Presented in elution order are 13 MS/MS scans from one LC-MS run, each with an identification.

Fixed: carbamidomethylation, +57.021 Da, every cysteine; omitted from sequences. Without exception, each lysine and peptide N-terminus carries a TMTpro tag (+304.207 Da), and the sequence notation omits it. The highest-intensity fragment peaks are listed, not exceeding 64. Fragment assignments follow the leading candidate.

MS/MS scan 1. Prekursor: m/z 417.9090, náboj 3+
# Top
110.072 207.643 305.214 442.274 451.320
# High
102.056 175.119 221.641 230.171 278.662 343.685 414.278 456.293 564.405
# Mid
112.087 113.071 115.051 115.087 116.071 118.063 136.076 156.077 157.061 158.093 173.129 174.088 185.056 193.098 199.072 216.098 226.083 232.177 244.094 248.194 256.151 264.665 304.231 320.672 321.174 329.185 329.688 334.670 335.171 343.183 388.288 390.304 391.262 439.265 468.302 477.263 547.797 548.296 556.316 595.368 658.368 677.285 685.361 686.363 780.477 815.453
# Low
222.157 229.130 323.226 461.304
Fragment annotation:
175.119	y1 +R
456.293	y4 +PIA
477.263	b2 +DG
158.093	y1-17
229.130	y2-17
439.265	y4-17
595.368	y5-17
815.453	y7-17
112.087	imm R-17
136.076	imm Y
305.214	tag ion
Sequences that fit:
- DGYRPIAR - probable
Theoretical neutral mass: 1250.7056 Da | Backbone bonds with an ion: 3 of 7

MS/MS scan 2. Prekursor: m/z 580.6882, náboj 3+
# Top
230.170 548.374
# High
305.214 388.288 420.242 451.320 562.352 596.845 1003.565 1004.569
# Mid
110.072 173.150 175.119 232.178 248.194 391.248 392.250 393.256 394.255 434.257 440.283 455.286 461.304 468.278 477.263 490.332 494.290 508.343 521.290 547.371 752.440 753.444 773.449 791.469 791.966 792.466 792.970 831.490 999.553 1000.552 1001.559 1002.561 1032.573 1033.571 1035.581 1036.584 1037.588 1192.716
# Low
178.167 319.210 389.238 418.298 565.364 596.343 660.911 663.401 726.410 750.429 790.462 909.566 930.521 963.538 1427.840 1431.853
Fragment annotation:
451.320	y1 +K
548.374	y2 +P
663.401	y3 +D
831.490	y5 +PA
660.911	y7^2+ +GK
420.242	b1 +D
477.263	b2 +G
909.566	b3 +K
455.286	b3^2+
596.845	b6^2+ +PAD
392.250	a1
305.214	tag ion
Sequences that fit:
- DGKPADPK - secure
Theoretical neutral mass: 1739.0399 Da | Backbone bonds with an ion: 6 of 7

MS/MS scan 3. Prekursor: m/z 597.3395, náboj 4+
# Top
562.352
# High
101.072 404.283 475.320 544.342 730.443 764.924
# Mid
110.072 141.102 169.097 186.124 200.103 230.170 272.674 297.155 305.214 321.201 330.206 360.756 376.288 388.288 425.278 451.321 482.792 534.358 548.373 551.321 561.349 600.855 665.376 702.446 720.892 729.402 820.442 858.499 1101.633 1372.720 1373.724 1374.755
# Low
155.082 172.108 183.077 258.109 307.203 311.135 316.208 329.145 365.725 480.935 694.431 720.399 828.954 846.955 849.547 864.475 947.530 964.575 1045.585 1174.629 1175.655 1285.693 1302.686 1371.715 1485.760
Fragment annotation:
451.321	y1 +K
360.756	y3^2+ +LR
849.547	y4 +E
425.278	y4^2+
964.575	y5 +D
482.792	y5^2+
1101.633	y6 +H
551.321	y6^2+
600.855	y7^2+ +V
665.376	y8^2+ +E
729.402	y9^2+ +Q
764.924	y10^2+ +A
828.954	y11^2+ +Q
864.475	y12^2+ +A
404.283	b1 +V
475.320	b2 +A
562.352	b3 +S
730.443	b5 +PA
858.499	b6 +Q
720.399	y9-18^2+
720.892	y9-17^2+
820.442	y11-17^2+
544.342	b3-18
376.288	a1
534.358	a3
702.446	a5
141.102	internal PA-28
169.097	internal PA
172.108	internal AQ-28
200.103	internal AQ
258.109	internal QE
297.155	internal PAQ
311.135	internal AQE-18
329.145	internal AQE
101.072	imm Q
110.072	imm H
305.214	tag ion
Sequences that fit:
- VASPAQAQEVHDELRK - secure
Theoretical neutral mass: 2385.3262 Da | Backbone bonds with an ion: 14 of 15 | Protein's organism: Arabidopsis thaliana

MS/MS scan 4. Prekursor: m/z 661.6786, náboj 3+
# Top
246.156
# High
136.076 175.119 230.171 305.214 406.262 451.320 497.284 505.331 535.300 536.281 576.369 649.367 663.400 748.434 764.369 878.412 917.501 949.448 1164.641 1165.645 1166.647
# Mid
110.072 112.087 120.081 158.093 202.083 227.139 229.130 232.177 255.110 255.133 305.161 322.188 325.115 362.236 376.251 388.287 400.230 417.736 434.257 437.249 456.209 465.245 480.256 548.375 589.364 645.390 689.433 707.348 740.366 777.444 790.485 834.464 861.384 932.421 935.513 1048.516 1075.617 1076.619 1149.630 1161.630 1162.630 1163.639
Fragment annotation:
175.119	y1 +R
322.188	y2 +F
535.300	y4 +NV
707.348	y6 +GD
764.369	y7 +G
878.412	y8 +N
949.448	y9 +A
1048.516	y10 +V
406.262	b1 +T
505.331	b2 +V
576.369	b3 +A
663.400	b4 +S
777.444	b5 +N
834.464	b6 +G
935.513	b7 +T
158.093	y1-17
305.161	y2-17
861.384	y8-17
932.421	y9-17
645.390	b4-18
917.501	b7-18
548.375	a3
112.087	imm R-17
120.081	imm F
305.214	tag ion
Sequences that fit:
- TVASNGTVANGGDNVFR - secure
Theoretical neutral mass: 1982.0142 Da | Backbone bonds with an ion: 14 of 16

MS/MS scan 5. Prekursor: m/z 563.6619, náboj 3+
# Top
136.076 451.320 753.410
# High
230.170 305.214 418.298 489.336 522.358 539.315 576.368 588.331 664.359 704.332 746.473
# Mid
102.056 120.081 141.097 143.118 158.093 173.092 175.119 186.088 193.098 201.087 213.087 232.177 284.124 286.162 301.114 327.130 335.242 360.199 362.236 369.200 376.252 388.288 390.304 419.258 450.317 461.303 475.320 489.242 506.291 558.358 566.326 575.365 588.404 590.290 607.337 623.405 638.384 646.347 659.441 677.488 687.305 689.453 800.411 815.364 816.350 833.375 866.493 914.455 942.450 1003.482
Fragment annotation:
451.320	y1 +K
522.358	y2 +A
623.405	y3 +T
376.252	b1 +A
539.315	b2 +Y
638.384	b3 +V
753.410	b4 +D
866.493	b5 +I
102.056	imm E
136.076	imm Y
305.214	tag ion
Sequences that fit:
- AYVDIAETAK - secure
Theoretical neutral mass: 1687.9642 Da | Backbone bonds with an ion: 8 of 9
Apparently also in the isolation window: LASIGLENTEANR, 3+, precursor 564.65. Ions: y1 175.119, y3 360.199, y4 489.242, b2 489.336, b3 576.368, y5 590.290, b4 689.453, y6 704.332, b5 746.473, y7 833.375, y9 1003.482

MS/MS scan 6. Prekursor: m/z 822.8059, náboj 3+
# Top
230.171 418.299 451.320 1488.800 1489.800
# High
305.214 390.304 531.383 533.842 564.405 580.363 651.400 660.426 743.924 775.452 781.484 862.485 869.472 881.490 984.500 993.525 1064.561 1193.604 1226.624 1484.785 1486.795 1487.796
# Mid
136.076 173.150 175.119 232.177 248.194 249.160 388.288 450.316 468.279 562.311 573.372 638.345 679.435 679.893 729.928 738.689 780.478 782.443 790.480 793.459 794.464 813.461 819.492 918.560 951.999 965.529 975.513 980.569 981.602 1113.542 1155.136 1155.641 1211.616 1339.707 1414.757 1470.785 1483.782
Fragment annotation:
451.320	y1 +K
564.405	y2 +I
679.435	y3 +D
794.464	y4 +D
881.490	y5 +S
418.299	b1 +L
533.842	b4^2+ +KTD
679.893	b6^2+ +YE
743.924	b7^2+ +Q
793.459	b8^2+ +V
951.999	b11^2+ +SDD
390.304	a1
136.076	imm Y
305.214	tag ion
Sequences that fit:
- LKTDYEQVSDDIK - secure
Theoretical neutral mass: 2465.3835 Da | Backbone bonds with an ion: 9 of 12

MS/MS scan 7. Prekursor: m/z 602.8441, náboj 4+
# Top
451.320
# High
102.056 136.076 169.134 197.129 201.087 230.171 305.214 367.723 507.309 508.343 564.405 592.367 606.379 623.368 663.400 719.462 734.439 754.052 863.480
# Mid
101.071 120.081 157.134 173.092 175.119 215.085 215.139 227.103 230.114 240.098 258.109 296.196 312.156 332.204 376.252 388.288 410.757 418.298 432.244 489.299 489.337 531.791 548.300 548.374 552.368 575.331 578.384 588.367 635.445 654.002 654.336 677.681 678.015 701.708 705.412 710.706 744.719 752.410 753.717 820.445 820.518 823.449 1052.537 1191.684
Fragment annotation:
451.320	y1 +K
508.343	y2 +G
623.368	y3 +D
752.410	y4 +E
823.449	y5 +A
507.309	b2 +TT
606.379	b3 +V
719.462	b4 +I
489.299	b2-18
588.367	b3-18
578.384	a3
296.196	internal PVV
312.156	internal DPV
101.071	imm Q
102.056	imm E
305.214	tag ion
Sequences that fit:
- TTVITQGADPVVVAEDGK - secure
Theoretical neutral mass: 2407.3456 Da | Backbone bonds with an ion: 8 of 17

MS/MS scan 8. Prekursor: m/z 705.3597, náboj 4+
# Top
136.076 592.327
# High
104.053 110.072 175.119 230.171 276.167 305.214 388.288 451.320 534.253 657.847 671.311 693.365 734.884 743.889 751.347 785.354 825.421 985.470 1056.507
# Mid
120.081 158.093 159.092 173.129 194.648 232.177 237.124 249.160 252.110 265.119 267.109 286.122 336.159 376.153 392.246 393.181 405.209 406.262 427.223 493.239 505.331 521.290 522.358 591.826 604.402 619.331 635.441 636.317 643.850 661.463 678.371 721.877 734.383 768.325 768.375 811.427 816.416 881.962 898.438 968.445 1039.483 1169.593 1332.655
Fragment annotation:
175.119	y1 +R
276.167	y2 +T
405.209	y3 +E
534.253	y4 +E
671.311	y5 +H
336.159	y5^2+
785.354	y6 +N
393.181	y6^2+
898.438	y7 +L
985.470	y8 +S
493.239	y8^2+
1056.507	y9 +A
1169.593	y10 +L
1332.655	y11 +Y
406.262	b1 +T
521.290	b2 +D
636.317	b3 +D
751.347	b4 +D
592.327	b5^2+ +K
657.847	b6^2+ +M
693.365	b7^2+ +A
743.889	b8^2+ +T
825.421	b9^2+ +Y
881.962	b10^2+ +L
158.093	y1-17
768.325	y6-17
968.445	y8-17
1039.483	y9-17
734.884	b8-18^2+
816.416	b9-18^2+
237.124	internal TY-28
252.110	internal NH
265.119	internal TY
267.109	internal HE
104.053	imm M
110.072	imm H
136.076	imm Y
305.214	tag ion
Sequences that fit:
- TDDDKMATYLASLNHEETR - secure
Theoretical neutral mass: 2817.4100 Da | Backbone bonds with an ion: 18 of 18

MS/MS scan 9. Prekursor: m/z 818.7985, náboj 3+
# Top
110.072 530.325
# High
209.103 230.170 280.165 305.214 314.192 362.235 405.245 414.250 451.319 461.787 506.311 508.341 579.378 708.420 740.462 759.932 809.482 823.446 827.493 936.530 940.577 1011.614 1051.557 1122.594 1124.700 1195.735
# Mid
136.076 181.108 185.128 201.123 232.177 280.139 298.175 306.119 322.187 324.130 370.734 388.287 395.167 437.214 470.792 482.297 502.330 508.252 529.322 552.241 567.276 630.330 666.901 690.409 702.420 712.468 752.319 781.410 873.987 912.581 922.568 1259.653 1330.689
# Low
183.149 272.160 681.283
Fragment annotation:
451.319	y1 +K
508.341	y2 +G
579.378	y3 +A
708.420	y4 +E
823.446	y5 +D
936.530	y6 +I
1051.557	y7 +D
1122.594	y8 +A
1259.653	y9 +H
630.330	y9^2+
1330.689	y10 +A
362.235	b1 +G
530.325	b3 +PA
740.462	b5 +PL
827.493	b6 +S
940.577	b7 +L
1011.614	b8 +A
1124.700	b9 +L
1195.735	b10 +A
666.901	b11^2+ +H
702.420	b12^2+ +A
759.932	b13^2+ +D
873.987	b15^2+ +ID
690.409	y4-18
809.482	b6-18
922.568	b7-18
502.330	a3
712.468	a5
912.581	a7
181.108	internal AH-28
185.128	internal LA
201.123	internal LS
209.103	internal AH
272.160	internal SLA
280.139	internal AHA
280.165	internal PLS-18
298.175	internal PLS
322.187	internal LAH
324.130	internal HAD
395.167	internal AHAD
437.214	internal HADI
482.297	internal PLSLA
110.072	imm H
305.214	tag ion
Sequences that fit:
- GPAPLSLALAHADIDEAGK - secure
Theoretical neutral mass: 2453.3775 Da | Backbone bonds with an ion: 16 of 18

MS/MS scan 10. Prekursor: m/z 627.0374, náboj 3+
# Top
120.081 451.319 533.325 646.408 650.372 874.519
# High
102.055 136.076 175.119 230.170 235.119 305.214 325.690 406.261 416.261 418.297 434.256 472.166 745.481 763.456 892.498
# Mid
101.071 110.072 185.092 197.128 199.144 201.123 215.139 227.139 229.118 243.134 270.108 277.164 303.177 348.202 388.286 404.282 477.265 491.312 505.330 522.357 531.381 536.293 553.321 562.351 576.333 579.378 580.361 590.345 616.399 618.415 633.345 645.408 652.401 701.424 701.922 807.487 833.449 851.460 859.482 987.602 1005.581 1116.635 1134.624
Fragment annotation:
175.119	y1 +R
303.177	y2 +Q
416.261	y3 +I
553.321	y4 +H
277.164	y4^2+
650.372	y5 +P
325.690	y5^2+
763.456	y6 +L
892.498	y7 +E
1005.581	y8 +L
1134.624	y9 +E
434.256	b1 +E
533.325	b2 +V
646.408	b3 +L
745.481	b4 +V
874.519	b5 +E
987.602	b6 +L
1116.635	b7 +E
536.293	y4-17
633.345	y5-17
406.261	a1
505.330	a2
618.415	a3
201.123	internal VE-28
215.139	internal EL-28
229.118	internal VE
235.119	internal PH
243.134	internal EL
348.202	internal LPH
101.071	imm Q
102.055	imm E
110.072	imm H
305.214	tag ion
Sequences that fit:
- EVLVELELPHIQR - secure
Theoretical neutral mass: 1878.0899 Da | Backbone bonds with an ion: 12 of 12

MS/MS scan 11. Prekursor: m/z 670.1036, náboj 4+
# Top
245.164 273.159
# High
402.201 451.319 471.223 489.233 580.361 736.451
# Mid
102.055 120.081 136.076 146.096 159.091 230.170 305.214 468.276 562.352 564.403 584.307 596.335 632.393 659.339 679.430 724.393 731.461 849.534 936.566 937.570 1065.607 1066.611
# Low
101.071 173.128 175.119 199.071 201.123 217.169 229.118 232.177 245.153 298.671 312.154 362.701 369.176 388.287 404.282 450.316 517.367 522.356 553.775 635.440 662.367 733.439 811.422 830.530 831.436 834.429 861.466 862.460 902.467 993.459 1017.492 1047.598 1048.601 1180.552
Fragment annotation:
451.319	y1 +K
564.403	y2 +L
635.440	y3 +A
468.276	b1 +Y
596.335	b2 +Q
724.393	b3 +Q
811.422	b4 +S
101.071	imm Q
102.055	imm E
136.076	imm Y
159.091	imm W
305.214	tag ion
Sequences that fit:
- YQQSTESSVVEWANEALK - probable
Theoretical neutral mass: 2676.3892 Da | Backbone bonds with an ion: 7 of 17

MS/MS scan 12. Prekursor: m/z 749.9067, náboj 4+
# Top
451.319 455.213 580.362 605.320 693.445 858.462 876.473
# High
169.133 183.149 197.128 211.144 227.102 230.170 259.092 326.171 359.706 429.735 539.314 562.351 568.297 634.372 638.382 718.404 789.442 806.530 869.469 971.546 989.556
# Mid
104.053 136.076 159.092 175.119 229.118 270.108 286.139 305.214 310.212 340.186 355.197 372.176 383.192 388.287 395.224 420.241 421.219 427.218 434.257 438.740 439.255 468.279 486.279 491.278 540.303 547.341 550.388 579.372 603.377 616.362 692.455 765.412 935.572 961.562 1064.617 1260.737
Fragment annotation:
175.119	y1 +R
869.469	y12^2+
434.257	b1 +E
547.341	b2 +I
634.372	b3 +S
765.412	b4 +M
616.362	b3-18
104.053	imm M
136.076	imm Y
305.214	tag ion
Sequences that fit:
- EISMPNGLLPLKDIEEVGYDR - probable
Theoretical neutral mass: 2995.6186 Da | Backbone bonds with an ion: 6 of 20
Apparently also in the isolation window: DANLASIPVEELIEK, 3+, precursor 750.44. Ions: y1 451.319, b2 491.278, y2 580.362, b3 605.320, y3 693.445, b4 718.404, b5 789.442, y4 806.530, b6 876.473, y5 935.572, b7 989.556, y6 1064.617, y8 1260.737

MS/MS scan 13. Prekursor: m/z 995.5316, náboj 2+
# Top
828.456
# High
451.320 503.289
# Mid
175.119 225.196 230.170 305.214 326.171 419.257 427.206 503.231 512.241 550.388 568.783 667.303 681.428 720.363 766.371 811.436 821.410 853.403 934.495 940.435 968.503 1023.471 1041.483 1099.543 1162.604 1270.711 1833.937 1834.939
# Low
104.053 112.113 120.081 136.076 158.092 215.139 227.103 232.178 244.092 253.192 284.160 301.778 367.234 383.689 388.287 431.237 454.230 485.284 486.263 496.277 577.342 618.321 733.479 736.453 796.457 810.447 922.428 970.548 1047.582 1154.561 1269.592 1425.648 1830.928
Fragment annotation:
175.119	y1 +R
503.289	y4 +QSL
618.321	y5 +D
828.456	y7 +PL
1270.711	y11
419.257	b1 +N
720.363	b3 +WD
821.410	b4 +T
934.495	b5 +I
1047.582	b6 +L
1162.604	b7 +D
158.092	y1-17
485.284	y4-18
486.263	y4-17
810.447	y7-18
811.436	y7-17
577.342	a2
215.139	internal TI
244.092	internal DQ
326.171	internal LDP
454.230	internal PLDQ
305.214	tag ion
Sequences that fit:
- NWDTILDPLDQSLR - secure
Theoretical neutral mass: 1989.0492 Da | Backbone bonds with an ion: 9 of 13
Apparently also in the isolation window: CSDVSSTIDSSLTMVMGDDMVK, 3+, precursor 996.15. Ions: y1 451.320, y2 550.388, b3 667.303, y3 681.428, b4 766.371, y4 796.457, b5 853.403, b6 940.435, y6 968.503, b7 1041.483, y7 1099.543, b8 1154.561, b9 1269.592

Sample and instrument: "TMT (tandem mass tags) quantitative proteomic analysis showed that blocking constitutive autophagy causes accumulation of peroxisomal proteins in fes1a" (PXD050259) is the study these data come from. Sample origin: Arabidopsis thaliana. The sample: material: seedlings; medium: MS solid medium. Cleaved with trypsin. Mass spectrometer: Q Exactive HF. Fragmentation method: HCD.